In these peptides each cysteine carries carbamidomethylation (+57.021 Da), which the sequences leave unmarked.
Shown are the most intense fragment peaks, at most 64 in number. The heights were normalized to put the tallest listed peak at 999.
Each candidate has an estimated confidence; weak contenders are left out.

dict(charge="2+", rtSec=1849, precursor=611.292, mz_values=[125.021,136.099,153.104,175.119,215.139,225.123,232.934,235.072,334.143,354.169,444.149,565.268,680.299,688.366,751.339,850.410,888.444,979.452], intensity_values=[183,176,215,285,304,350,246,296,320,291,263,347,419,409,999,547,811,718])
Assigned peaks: 175.119 [y1 +R] | 565.268 [y4 +FNE] | 680.299 [y5 +D] | 751.339 [y6 +A] | 850.410 [y7 +V] | 979.452 [y8 +E] | 225.123 [b2-H2O] | 354.169 [b3-H2O] | 215.139 [a2] | 334.143 [int. ADF]
Top candidate: EIEVADFNER
Confidence: 0.99
Bond coverage: 6 of 9; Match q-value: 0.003; Protein match: T4-like virus tail tube protein gp19 (FEAC_09130, A0A0D8FVS7); Protein's organism: Ferrimicrobium acidiphilum; Neutral mass: 1220.569 Da; Peptide ends: one end was not made by the enzyme; Order taken from the database: E1-I2, F7-E9

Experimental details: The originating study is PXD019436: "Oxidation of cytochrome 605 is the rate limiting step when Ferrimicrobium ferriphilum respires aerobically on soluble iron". The sample derives from Ferrimicrobium acidiphilum DSM 19497. Experimental condition: strain: DSM 19497; material: cells. The enzyme used for digestion was trypsin. How were the spectra acquired? On Orbitrap Fusion, using HCD.